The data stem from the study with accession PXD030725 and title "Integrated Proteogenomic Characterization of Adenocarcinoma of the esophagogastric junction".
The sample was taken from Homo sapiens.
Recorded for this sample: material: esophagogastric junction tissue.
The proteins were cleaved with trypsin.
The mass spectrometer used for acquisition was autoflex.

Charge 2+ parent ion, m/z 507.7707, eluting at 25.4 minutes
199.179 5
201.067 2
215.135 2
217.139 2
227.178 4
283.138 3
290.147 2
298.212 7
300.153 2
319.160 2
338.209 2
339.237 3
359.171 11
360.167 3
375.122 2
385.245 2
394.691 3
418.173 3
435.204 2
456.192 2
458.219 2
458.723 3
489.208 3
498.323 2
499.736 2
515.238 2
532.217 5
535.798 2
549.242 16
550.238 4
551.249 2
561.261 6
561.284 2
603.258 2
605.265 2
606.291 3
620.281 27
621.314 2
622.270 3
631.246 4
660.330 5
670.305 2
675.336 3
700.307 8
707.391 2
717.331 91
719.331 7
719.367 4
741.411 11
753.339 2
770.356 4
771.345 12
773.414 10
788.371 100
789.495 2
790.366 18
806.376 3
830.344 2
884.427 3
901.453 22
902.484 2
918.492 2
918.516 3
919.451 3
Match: IIAPANMER (confidence 90%); else IIASHTMNK (confidence 5%)
More than one peptide fits the precursor and some of the fragments.
Formula: C43H75N13O13S
Cleavages seen: 6 of 8
Identified fragments (best match):
m/z 435.204: y3
m/z 549.242: y4
m/z 620.281: y5
m/z 717.331: y6
m/z 359.171: y6^2
m/z 788.371: y7
m/z 394.691: y7^2
m/z 901.453: y8
m/z 227.178: b2
m/z 298.212: b3
m/z 418.173: y3-NH3
m/z 532.217: y4-NH3
m/z 603.258: y5-NH3
m/z 700.307: y6-NH3
m/z 770.356: y7-H2O
m/z 771.345: y7-NH3
m/z 884.427: y8-NH3
m/z 199.179: a2
m/z 283.138: int PAN